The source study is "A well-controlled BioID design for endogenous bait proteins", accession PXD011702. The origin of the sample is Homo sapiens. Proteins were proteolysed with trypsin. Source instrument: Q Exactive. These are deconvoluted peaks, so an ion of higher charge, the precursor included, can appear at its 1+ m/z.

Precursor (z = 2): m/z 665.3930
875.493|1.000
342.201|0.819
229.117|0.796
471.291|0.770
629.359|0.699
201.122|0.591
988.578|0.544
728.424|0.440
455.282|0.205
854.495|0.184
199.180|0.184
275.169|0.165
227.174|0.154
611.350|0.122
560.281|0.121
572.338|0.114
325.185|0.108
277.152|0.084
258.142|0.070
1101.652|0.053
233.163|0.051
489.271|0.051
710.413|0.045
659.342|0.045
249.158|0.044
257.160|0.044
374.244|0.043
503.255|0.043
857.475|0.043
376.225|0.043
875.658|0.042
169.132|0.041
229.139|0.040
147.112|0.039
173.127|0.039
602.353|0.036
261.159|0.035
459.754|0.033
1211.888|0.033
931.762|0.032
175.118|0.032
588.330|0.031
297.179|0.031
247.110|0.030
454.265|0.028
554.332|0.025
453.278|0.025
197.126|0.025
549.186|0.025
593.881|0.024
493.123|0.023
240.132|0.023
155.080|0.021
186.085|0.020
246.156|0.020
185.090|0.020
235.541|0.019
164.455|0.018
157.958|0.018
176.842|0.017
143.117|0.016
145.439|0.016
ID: DIIIFVGTPVQK (99%)
Modified residues: none
Calculated mass: 1328.7704 Da
Error: +0.8 ppm
Share of listed intensity explained: 86%
Backbone bonds with an ion: 9 of 11
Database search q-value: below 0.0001
Source protein: Proliferation marker protein Ki-67 (MKI67, P46013)
Location: 1308-1319
Labelled peaks: {"y8": 875.49, "b3": 342.20, "b2": 229.12, "y4": 471.29, "y6": 629.36, "a2": 201.12, "y9": 988.58, "y7": 728.42, "b4": 455.28, "internal-II-CO": 199.18, "y2": 275.17, "internal-II": 227.17, "y6-H2O": 611.35, "y5": 572.34, "internal-PVQ": 325.19, "y2-NH3": 258.14, "y10": 1101.65, "internal-IF-CO": 233.16, "y7-H2O": 710.41, "y2-H2O": 257.16, "internal-IIF": 374.24, "y8-H2O": 857.48, "internal-PV-CO": 169.13, "y1": 147.11, "b5": 602.35, "internal-IF": 261.16, "y4-NH3": 454.27, "y5-H2O": 554.33, "y4-H2O": 453.28, "internal-PV": 197.13}